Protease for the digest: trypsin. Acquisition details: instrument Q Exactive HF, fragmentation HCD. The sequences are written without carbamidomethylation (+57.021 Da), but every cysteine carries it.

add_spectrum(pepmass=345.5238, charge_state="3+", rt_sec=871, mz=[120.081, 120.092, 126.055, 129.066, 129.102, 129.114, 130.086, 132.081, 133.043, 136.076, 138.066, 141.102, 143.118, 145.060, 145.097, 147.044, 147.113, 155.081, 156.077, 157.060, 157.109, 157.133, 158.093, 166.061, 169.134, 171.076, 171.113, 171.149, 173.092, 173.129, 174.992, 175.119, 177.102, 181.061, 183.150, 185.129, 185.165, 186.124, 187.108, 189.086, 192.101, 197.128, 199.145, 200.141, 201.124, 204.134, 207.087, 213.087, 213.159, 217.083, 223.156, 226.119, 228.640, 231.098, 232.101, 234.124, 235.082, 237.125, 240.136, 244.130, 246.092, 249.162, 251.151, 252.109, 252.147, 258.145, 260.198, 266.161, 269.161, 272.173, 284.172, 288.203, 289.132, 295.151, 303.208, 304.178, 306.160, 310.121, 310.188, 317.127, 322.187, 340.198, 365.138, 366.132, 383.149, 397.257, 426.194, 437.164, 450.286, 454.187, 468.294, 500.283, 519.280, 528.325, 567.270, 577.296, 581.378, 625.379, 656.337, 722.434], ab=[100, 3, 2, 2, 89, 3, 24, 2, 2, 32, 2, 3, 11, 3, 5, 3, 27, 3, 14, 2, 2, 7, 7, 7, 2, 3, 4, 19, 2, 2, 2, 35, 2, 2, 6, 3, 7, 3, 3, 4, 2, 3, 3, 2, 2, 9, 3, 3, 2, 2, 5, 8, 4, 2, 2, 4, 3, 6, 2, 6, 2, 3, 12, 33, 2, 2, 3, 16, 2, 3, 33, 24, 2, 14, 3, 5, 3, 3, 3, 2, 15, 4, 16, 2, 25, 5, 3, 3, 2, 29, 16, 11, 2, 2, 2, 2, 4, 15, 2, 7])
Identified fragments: y1 +K (147.113) | y2 +H (284.172) | y3 +I (397.257) | y4 +A (468.294) | y5 +I (581.378) | b2 +HN (252.109) | b3 +M (383.149) | b4 +A (454.187) | b5 +I (567.270) | y1-H2O (129.102) | y1-NH3 (130.086) | y2-H2O (266.161) | y4-H2O (450.286) | b2-NH3 (235.082) | b3-H2O (365.138) | b4-NH3 (437.164) | a4 (426.194) | int(NMA) (317.127) | int(AIH) (322.187)
Top hit: HNMAIAIHK
Posterior probability: 0.99
PTMs: none | Chemical formula: C45H75N15O11S | Theoretical neutral mass: 1033.5491 Da | Precursor error: +0.4 ppm | Matched intensity: 40% | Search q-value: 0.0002 | Residues whose order the peaks leave open: H1-N2